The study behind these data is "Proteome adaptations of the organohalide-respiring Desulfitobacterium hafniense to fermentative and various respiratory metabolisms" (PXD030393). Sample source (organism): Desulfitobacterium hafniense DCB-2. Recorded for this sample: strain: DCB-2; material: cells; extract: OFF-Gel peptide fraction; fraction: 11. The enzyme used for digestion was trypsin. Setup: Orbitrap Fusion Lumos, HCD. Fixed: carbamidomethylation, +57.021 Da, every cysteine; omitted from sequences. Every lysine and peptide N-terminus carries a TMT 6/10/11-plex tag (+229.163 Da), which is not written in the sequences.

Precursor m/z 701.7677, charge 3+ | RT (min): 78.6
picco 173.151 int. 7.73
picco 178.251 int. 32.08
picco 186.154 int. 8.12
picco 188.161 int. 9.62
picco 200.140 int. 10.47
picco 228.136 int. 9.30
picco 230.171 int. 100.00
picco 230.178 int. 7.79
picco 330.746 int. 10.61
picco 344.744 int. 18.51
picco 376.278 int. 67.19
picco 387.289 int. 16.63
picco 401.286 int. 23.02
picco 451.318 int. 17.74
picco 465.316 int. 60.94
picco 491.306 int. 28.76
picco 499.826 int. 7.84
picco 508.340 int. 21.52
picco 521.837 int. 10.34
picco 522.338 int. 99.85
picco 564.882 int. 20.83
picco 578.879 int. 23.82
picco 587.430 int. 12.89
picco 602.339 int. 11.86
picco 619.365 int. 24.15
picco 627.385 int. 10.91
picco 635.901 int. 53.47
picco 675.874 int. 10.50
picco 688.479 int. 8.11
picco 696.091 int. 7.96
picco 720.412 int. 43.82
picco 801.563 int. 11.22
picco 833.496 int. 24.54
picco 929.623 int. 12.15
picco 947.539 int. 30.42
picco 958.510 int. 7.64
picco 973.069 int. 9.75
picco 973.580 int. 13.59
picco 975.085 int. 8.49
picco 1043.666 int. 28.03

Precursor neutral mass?
Computed: 2102.281 Da. Method: (m/z − 1.00728) × 3.

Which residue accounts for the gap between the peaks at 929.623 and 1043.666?
For a gap of 114.043, the match is asparagine (N), with residue mass 114.043.

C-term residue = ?
Lysine, symbol K.

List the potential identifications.
KTLQNINLTQDK
Match probability: 0.99
Not ruled out: nothing close

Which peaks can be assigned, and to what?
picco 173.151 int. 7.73 n/a
picco 178.251 int. 32.08 n/a
picco 186.154 int. 8.12 n/a
picco 188.161 int. 9.62 n/a
picco 200.140 int. 10.47 int. NI-28
picco 228.136 int. 9.30 int. NI
picco 230.171 int. 100.00 whole tag
picco 230.178 int. 7.79 n/a
picco 330.746 int. 10.61 n/a
picco 344.744 int. 18.51 b2^2
picco 376.278 int. 67.19 y1
picco 387.289 int. 16.63 n/a
picco 401.286 int. 23.02 b3^2
picco 451.318 int. 17.74 n/a
picco 465.316 int. 60.94 b4^2
picco 491.306 int. 28.76 y2
picco 499.826 int. 7.84 n/a
picco 508.340 int. 21.52 n/a
picco 521.837 int. 10.34 n/a
picco 522.338 int. 99.85 b5^2
picco 564.882 int. 20.83 n/a
picco 578.879 int. 23.82 b6^2
picco 587.430 int. 12.89 b1
picco 602.339 int. 11.86 y3-17
picco 619.365 int. 24.15 y3
picco 627.385 int. 10.91 b7-17^2
picco 635.901 int. 53.47 b7^2
picco 675.874 int. 10.50 n/a
picco 688.479 int. 8.11 b2
picco 696.091 int. 7.96 precursor-17^3
picco 720.412 int. 43.82 y4
picco 801.563 int. 11.22 b3
picco 833.496 int. 24.54 y5
picco 929.623 int. 12.15 b4
picco 947.539 int. 30.42 y6
picco 958.510 int. 7.64 n/a
picco 973.069 int. 9.75 n/a
picco 973.580 int. 13.59 n/a
picco 975.085 int. 8.49 n/a
picco 1043.666 int. 28.03 b5

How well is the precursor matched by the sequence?
Taking 701.7629 as the calculated m/z, the error equals +6.9 ppm.

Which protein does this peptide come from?
DUF1232 domain-containing protein (Dhaf_0867, B8FX44), residues 24 to 35.

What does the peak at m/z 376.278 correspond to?
The ion y1 accounts for m/z 376.278: the last residue (K), charge 1+.

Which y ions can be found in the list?
y1, y2, y3, y4, y5 and y6.